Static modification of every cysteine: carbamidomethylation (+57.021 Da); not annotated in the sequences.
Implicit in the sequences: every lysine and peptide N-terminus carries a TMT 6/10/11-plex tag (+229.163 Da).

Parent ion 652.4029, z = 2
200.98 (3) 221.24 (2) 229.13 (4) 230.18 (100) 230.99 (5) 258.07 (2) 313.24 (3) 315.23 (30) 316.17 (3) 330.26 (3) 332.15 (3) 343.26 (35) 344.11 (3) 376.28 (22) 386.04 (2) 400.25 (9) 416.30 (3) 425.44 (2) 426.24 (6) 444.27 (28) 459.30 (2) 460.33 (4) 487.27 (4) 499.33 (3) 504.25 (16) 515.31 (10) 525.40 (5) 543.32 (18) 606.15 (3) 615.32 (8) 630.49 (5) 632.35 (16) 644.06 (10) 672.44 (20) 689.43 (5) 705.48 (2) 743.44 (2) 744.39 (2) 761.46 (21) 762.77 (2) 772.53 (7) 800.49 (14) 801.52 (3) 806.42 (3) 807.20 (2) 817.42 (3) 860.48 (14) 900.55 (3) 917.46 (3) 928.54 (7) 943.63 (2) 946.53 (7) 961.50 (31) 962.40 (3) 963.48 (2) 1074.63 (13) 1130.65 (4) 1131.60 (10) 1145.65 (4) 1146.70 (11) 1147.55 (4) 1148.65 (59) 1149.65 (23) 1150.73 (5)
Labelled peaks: y1 +K = 376.28; y2 +Q = 504.25; y3 +Q = 632.35; y4 +E = 761.46; y5 +V = 860.48; y6 +T = 961.50; b1 +I = 343.26; b2 +T = 444.27; b3 +V = 543.32; b4 +E = 672.44; b5 +Q = 800.49; b6 +Q = 928.54; y2-17 = 487.27; y3-17 = 615.32; y4-18 = 743.44; y6-18 = 943.63; b2-18 = 426.24; b3-18 = 525.40; a1 = 315.23; a2 = 416.30; a3 = 515.31; a5 = 772.53; a6 = 900.55; b5 M+1 = 801.52; y6 M+1 = 962.40
First choice: ITVEQQK
Estimated confidence: 0.99
Modified residues: only the fixed ones
Monoisotopic mass: 1302.7913 Da
Matched intensity: 50%
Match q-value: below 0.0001
From protein: Ras-related protein Rab-8A (Rab8a, P55258)
Position in protein: 191-197
Organism: Mus musculus
Neutral mass: 1302.791 Da

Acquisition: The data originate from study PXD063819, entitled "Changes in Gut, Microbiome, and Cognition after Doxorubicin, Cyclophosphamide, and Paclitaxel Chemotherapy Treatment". The sample originates from Mus musculus. Proteins were digested with trypsin. Instrument of acquisition: Orbitrap Eclipse. Fragments were measured at unit resolution, so match them within 0.5 m/z.